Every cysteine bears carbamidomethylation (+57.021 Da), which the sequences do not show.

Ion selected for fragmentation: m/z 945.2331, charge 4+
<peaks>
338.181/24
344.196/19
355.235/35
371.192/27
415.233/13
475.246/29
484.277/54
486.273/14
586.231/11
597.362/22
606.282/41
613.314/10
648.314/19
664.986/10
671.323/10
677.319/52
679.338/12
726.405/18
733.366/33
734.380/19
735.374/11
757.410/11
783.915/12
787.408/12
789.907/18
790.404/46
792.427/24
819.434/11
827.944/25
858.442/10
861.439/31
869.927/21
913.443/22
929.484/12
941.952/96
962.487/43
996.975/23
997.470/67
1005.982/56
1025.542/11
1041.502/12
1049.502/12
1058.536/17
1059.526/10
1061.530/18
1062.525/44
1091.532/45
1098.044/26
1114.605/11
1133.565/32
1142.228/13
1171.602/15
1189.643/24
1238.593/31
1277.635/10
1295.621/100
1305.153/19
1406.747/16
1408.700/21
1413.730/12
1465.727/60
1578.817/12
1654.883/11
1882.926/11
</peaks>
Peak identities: 338.181 [y2], 475.246 [y3], 606.282 [y4], 677.319 [y5], 790.404 [y6], 861.439 [y7], 962.487 [y8], 1091.532 [y9], 1238.593 [y10], 1295.621 [y11], 648.314 [y11++], 1408.700 [y12], 1465.727 [y13], 733.366 [y13++], 1578.817 [y14], 789.907 [y14++], 869.927 [y15++], 913.443 [y16++], 941.952 [y17++], 1005.982 [y18++], 1062.525 [y19++], 1098.044 [y20++], 1133.565 [y21++], 1305.153 [y24++], 355.235 [b3], 484.277 [b4], 597.362 [b5], 726.405 [b6], 1413.730 [b12], 792.427 [b14++], 1654.883 [b15], 827.944 [b15++], 996.975 [y18-H2O++], 997.470 [y18-NH3++], 783.915 [b14-NH3++], 819.434 [b15-NH3++], 344.196 [internal-PFV], 371.192 [internal-LQE], 415.233 [internal-PFVA], 486.273 [internal-PFVAA]
Proposed peptide: ILQEIENSNKPFVAAIQGSCLGLGFETALAMHYR (prob. 99%)
Modified residues: only the fixed ones
Formula: C168H265N45O50S2
Theoretical neutral mass: 3776.9018 Da
Precursor mass error: +0.4 ppm
Cleavages seen: 26 of 33
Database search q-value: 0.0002
Protein match: Trifunctional enzyme subunit alpha, mitochondrial (PSYICH_LOCUS4018, A0A9P0CMP8)
Organism: Psylliodes chrysocephalus

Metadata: Source species: Psylliodes chrysocephalus. Conditions of this sample: material: whole body, adult females (pool of 4). The digestion used trypsin. These are HCD spectra acquired on Q Exactive.